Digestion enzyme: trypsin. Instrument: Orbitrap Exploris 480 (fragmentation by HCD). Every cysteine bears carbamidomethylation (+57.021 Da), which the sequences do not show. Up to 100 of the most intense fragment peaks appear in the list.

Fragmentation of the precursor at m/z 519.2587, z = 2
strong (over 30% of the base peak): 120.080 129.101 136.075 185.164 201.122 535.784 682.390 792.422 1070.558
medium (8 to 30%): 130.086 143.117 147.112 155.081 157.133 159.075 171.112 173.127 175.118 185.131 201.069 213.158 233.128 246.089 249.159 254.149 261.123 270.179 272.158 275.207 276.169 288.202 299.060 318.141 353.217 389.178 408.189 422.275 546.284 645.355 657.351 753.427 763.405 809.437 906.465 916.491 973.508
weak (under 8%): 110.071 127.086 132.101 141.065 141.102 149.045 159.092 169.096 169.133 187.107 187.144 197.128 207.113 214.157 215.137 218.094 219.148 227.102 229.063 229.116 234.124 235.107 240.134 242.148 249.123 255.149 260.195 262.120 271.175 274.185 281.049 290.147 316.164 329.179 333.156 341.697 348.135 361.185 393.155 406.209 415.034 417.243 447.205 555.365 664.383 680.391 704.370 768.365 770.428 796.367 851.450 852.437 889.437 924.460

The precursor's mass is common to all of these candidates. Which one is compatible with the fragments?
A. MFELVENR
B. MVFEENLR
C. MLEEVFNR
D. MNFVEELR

D

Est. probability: 0.99
Annotation:
m/z 175.118: y1 +R
m/z 288.202: y2 +L
m/z 417.243: y3 +E
m/z 546.284: y4 +E
m/z 645.355: y5 +V
m/z 792.422: y6 +F
m/z 906.465: y7 +N
m/z 246.089: b2 +MN
m/z 393.155: b3 +F
m/z 271.175: y2-17
m/z 889.437: y7-17
m/z 229.063: b2-17
m/z 218.094: a2
m/z 120.080: F immonium